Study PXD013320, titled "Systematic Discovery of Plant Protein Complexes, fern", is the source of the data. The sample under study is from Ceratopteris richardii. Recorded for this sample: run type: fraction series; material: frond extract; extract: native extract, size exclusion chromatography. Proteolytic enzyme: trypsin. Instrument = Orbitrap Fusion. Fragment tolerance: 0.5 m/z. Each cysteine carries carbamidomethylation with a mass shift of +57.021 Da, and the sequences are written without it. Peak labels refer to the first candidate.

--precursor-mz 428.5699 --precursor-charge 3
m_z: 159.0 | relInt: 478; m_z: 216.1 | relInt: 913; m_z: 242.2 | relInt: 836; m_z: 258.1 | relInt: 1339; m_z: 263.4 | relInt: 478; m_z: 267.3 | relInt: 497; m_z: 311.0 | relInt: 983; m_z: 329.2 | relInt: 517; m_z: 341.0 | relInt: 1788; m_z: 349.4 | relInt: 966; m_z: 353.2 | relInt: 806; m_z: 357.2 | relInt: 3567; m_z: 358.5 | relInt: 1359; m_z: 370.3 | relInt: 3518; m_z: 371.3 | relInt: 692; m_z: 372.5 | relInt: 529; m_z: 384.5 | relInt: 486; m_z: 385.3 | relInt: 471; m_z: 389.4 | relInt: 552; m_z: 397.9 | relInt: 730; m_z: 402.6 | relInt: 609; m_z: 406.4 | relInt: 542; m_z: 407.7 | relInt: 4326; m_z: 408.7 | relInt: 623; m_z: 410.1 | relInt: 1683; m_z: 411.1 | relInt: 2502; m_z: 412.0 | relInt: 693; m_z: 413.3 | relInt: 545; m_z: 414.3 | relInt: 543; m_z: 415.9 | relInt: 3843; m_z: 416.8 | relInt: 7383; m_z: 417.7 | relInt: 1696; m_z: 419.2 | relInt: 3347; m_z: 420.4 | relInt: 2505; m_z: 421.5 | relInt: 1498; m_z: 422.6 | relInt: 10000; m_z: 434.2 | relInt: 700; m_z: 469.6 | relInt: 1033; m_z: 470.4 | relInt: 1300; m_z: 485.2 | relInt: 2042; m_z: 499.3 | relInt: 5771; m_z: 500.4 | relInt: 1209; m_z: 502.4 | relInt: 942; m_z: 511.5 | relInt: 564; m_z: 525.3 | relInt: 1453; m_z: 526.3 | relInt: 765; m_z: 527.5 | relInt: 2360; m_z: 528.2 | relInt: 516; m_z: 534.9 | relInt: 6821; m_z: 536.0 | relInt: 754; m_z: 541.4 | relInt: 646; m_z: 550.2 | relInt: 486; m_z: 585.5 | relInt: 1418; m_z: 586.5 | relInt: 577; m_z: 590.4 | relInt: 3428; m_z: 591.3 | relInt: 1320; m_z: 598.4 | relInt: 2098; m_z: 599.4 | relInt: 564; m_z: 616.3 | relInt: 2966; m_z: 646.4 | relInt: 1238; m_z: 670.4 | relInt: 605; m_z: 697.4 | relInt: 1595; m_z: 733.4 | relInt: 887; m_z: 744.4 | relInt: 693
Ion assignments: b2 216.1, y2-H2O 242.2, y10+++ 357.2, y8++ 416.8, precursor-H2O+++ 422.6, b4-H2O 434.2, y9++ or y4-NH3 485.2, y4 502.4, y10++ 534.9, y5-H2O 541.4, y11++ 585.5, y6 646.4, y7 733.4
ID: NTVHVSSGEILK, 0.98
Mods: none; Elemental formula: C55H94N16O19; Precursor mass error: -0.2 ppm; Protein match: 5-oxoprolinase (KP509_30G031800, A0A8T2R247); Protein positions: 1252-1263; Protein's organism: Ceratopteris richardii; Order taken from the database: V3-H4, S7-G8, E9-K12